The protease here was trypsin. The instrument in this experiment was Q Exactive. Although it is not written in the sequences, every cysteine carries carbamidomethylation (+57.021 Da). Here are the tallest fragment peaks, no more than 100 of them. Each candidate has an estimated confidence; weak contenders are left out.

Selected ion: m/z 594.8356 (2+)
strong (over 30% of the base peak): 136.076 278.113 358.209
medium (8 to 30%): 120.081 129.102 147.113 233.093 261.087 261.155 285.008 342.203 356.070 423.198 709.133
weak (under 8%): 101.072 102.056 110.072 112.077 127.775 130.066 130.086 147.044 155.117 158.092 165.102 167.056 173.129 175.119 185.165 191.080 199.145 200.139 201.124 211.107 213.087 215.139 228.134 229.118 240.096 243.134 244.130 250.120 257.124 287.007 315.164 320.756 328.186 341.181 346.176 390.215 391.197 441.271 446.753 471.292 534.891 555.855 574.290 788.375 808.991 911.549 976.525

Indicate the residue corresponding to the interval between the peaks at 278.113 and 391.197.
A residue mass of 113.084, that of leucine or isoleucine (L/I), matches the observed gap of 113.084.

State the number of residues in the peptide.
Peptide length = 10 residues.

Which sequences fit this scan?
YNLEVVIPNK (confidence 0.99)

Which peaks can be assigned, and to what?
102.06 (imm(E)); 129.10 (y1-H2O); 130.09 (y1-NH3); 136.08 (imm(Y)); 147.11 (y1); 199.15 (int VV); 200.14 (int NL-CO); 201.12 (int EV-CO); 211.11 (int EV-H2O); 215.14 (int LE-CO); 228.13 (int NL); 229.12 (int EV); 243.13 (int LE); 244.13 (y2-NH3); 250.12 (a2); 261.09 (b2-NH3); 261.16 (y2); 278.11 (b2); 328.19 (int EVV); 341.18 (y3-NH3); 342.20 (int LEV); 358.21 (y3); 391.20 (b3); 441.27 (int LEVV); 471.29 (y4); 911.55 (y8)

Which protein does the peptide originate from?
Putative aspartate/glutamate racemase (TPE_1804, S6A0P0, Treponema pedis), residues 157 to 166.

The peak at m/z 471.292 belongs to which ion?
m/z 471.292 is y4: the last 4 residues (IPNK), charge 1+.

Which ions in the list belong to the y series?
y1, y2, y3, y4 and y8.